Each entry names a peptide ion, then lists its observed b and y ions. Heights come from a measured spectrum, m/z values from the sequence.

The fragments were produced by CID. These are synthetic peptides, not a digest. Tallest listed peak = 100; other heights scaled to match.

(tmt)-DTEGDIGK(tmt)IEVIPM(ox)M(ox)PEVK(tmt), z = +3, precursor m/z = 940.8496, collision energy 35
376.276   3 = y1
475.344   3 = y2
546.785   10 = y7^2+
575.287   2 = b3
637.853   7 = b8^2+
694.395   5 = b9^2+
701.440   12 = y4
747.336   12 = b5
758.917   20 = b10^2+
808.451   25 = b11^2+
848.475   2 = y5
864.993   100 = b12^2+
913.519   10 = b13^2+
1037.606   7 = y14^2+
1060.555   3 = b15^2+
1092.563   19 = y7
1123.631   2 = y16^2+
1205.647   2 = y8
1223.136   2 = b18^2+
1615.894   2 = b11
1728.978   7 = b12

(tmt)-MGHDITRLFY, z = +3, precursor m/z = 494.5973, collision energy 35
182.081   7 = y1
278.149   27 = b3^2+
299.671   8 = y4^2+
329.150   4 = y2
335.663   100 = b4^2+
361.211   4 = b1
392.205   14 = b5^2+
418.232   23 = b2
442.234   2 = y3
520.779   11 = b7^2+
532.780   2 = y8^2+
555.291   9 = b3
577.321   25 = b8^2+
598.335   4 = y4
650.855   32 = b9^2+
670.318   7 = b4
699.382   39 = y5
812.466   21 = y6
927.493   19 = y7

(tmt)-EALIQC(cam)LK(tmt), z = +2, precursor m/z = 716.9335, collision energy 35
359.213   36 = b1
376.276   51 = y1
430.250   53 = b2
445.770   2 = y5^2+
489.360   30 = y2
502.312   1 = y6^2+
537.831   1 = y7^2+
543.334   100 = b3
649.390   54 = y3
656.418   69 = b4
777.449   81 = y4
784.477   37 = b5
890.533   73 = y5
944.507   23 = b6
1003.617   35 = y6
1057.591   24 = b7
1074.654   45 = y7

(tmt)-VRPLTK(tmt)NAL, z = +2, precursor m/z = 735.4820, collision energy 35
329.239   11 = b1
444.789   7 = y6^2+
485.340   28 = b2
571.366   19 = y8^2+
577.395   21 = b6^2+
634.416   83 = b7^2+
669.935   100 = b8^2+
674.440   10 = y4
695.477   7 = b4
775.488   9 = y5
796.524   3 = b5
888.572   2 = y6
985.624   68 = y7
1141.725   5 = y8
1153.782   2 = b6

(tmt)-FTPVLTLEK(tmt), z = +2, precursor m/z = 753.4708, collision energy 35
376.276   22 = y1
377.239   31 = b1
478.286   41 = b2
505.318   14 = y2
618.402   16 = y3
674.407   18 = b4
719.450   26 = y4
787.492   16 = b5
832.534   23 = y5
888.539   11 = b6
931.603   6 = y6
1001.623   7 = b7
1028.655   100 = y7
1129.703   36 = y8
1130.666   22 = b8

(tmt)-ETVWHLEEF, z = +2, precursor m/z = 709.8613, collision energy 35
295.129   2 = y2
359.213   2 = b1
424.171   2 = y3
441.737   59 = b5^2+
460.260   3 = b2
498.279   34 = b6^2+
537.255   3 = y4
559.329   14 = b3
562.801   90 = b7^2+
627.322   100 = b8^2+
674.314   12 = y5
745.408   24 = b4
860.394   6 = y6
882.467   24 = b5
995.551   13 = b6
1124.594   2 = b7

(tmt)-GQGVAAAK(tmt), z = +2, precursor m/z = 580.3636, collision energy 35
287.192   6 = b1
344.731   5 = y5^2+
373.242   1 = y6^2+
376.276   31 = y1
415.250   14 = b2
447.313   16 = y2
472.272   15 = b3
518.350   19 = y3
571.340   100 = b4
589.387   21 = y4
642.377   16 = b5
688.456   10 = y5
713.414   16 = b6
745.477   18 = y6
784.451   15 = b7
873.536   11 = y7

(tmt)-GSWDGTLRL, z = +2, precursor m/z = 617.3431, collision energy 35
374.224   2 = b2
401.287   1 = y3
551.796   22 = b8^2+
559.356   65 = y5
560.303   100 = b3
674.383   6 = y6
675.330   72 = b4
732.351   2 = b5
833.399   8 = b6
860.462   2 = y7
946.483   4 = b7
947.495   3 = y8

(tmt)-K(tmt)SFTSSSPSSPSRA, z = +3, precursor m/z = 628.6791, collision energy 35
294.218   6 = b1^2+
337.734   13 = b2^2+
351.182   4 = y7^2+
394.698   2 = y8^2+
411.268   31 = b3^2+
430.241   13 = y4
438.215   1 = y9^2+
461.792   26 = b4^2+
481.731   1 = y10^2+
505.308   20 = b5^2+
517.273   12 = y5
548.824   53 = b6^2+
587.428   7 = b1
592.340   100 = b7^2+
604.305   13 = y6
640.866   2 = b8^2+
649.305   2 = y13^2+
674.460   2 = b2
684.382   42 = b9^2+
701.358   76 = y7
727.898   46 = b10^2+
776.425   1 = b11^2+
788.390   24 = y8
819.941   16 = b12^2+
821.529   5 = b3
875.422   19 = y9
922.576   2 = b4
962.454   23 = y10
1009.608   3 = b5
1063.501   17 = y11
1096.640   2 = b6
1183.672   7 = b7
1210.570   3 = y12
1297.602   6 = y13